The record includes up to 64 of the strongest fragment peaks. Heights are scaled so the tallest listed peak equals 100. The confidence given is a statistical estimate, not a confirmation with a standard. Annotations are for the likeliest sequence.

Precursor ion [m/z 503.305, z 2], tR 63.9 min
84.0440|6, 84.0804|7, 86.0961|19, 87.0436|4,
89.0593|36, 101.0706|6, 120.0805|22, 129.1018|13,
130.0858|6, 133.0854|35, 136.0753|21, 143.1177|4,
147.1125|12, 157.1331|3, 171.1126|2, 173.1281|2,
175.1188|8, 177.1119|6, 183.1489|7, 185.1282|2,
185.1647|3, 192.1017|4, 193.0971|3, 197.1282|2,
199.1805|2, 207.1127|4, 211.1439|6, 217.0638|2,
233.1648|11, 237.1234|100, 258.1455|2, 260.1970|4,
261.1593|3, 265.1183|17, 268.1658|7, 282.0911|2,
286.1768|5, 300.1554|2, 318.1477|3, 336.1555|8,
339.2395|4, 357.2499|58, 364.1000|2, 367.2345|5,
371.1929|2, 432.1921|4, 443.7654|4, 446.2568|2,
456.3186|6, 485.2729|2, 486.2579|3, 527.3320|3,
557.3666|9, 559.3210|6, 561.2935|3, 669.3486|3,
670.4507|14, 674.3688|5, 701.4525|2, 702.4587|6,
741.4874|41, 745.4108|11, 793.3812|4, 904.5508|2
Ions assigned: Imm-K-NH3 84.08 | Imm-L/I 86.10 | y1-H2O 129.10 | y1-NH3 130.09 | Imm-Y 136.08 | y1 147.11 | int(AL-CO) 157.13 | int(PL-CO) 183.15 | int(AL) 185.13 | int(VP) 197.13 | int(PL) 211.14 | a2 237.12 | y2 260.20 | b2 265.12 | int(ALT-H2O) 268.17 | int(ALT) 286.18 | b3-H2O 318.15 | b3 336.16 | y3-H2O 339.24 | y3 357.25 | y4 456.32 | y5 557.37 | y6 670.45 | y7 741.49 | y8 904.55
Proposed peptide: TYALTVPLK (prob. 0.99)
Chemical formula: C48H80N10O13 | Intensity explained: 61% | Bond coverage: 8 of 8 | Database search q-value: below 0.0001 | Organism: Pisum sativum | Residues the ladder does not order: none

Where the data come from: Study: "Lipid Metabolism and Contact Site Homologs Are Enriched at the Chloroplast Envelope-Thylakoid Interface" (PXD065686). The specimen is from Lathyrus oleraceus. Recorded for this sample: material: chloroplast membrane fraction; extract: sucrose gradient membrane fraction, in-gel tryptic digest. The digestion used trypsin. Instrument for these spectra: Orbitrap Eclipse.